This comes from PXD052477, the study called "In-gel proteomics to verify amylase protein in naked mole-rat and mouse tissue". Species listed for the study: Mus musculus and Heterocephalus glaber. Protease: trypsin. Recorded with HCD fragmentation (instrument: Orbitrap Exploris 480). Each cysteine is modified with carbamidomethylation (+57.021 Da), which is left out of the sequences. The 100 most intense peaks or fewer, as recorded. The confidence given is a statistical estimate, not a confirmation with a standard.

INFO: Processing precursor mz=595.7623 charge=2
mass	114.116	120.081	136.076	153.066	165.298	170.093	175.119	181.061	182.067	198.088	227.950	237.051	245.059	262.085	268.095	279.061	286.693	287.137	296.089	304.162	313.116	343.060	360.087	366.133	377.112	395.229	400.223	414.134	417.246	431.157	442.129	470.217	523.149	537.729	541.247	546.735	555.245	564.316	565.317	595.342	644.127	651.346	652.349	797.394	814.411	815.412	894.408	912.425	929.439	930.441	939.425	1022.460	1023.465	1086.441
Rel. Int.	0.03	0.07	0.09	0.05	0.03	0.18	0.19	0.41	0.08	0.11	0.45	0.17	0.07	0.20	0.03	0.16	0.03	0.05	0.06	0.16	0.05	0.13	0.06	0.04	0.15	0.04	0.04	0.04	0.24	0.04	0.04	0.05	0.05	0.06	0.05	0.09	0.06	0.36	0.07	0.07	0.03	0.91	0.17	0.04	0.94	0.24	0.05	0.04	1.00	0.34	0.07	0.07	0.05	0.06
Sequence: NM[Oxidation]DYSFLER
Confidence: confident
Formula: C51H75N13O18S
Monoisotopic mass: 1189.5074 Da
Error: +2.2 ppm
Share of listed intensity explained: 67%
Bond coverage: 7 of 8
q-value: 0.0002
Order not shown by the fragments: N1-M2
Peak identities:
m/z 175.119: y_1
m/z 304.162: y_2
m/z 417.246: y_3
m/z 564.316: y_4
m/z 651.346: y_5
m/z 814.411: y_6
m/z 929.439: y_7
m/z 262.085: b_2
m/z 377.112: b_3
m/z 287.137: y_2-17
m/z 400.223: y_3-17
m/z 198.088: b_2-64
m/z 245.059: b_2-17
m/z 313.116: b_3-64
m/z 360.087: b_3-17
m/z 523.149: b_4-17
m/z 366.133: int. DYS
m/z 120.081: imm F
m/z 136.076: imm Y
m/z 565.317: y_4 13C
m/z 652.349: y_5 13C
m/z 815.412: y_6 13C
m/z 930.441: y_7 13C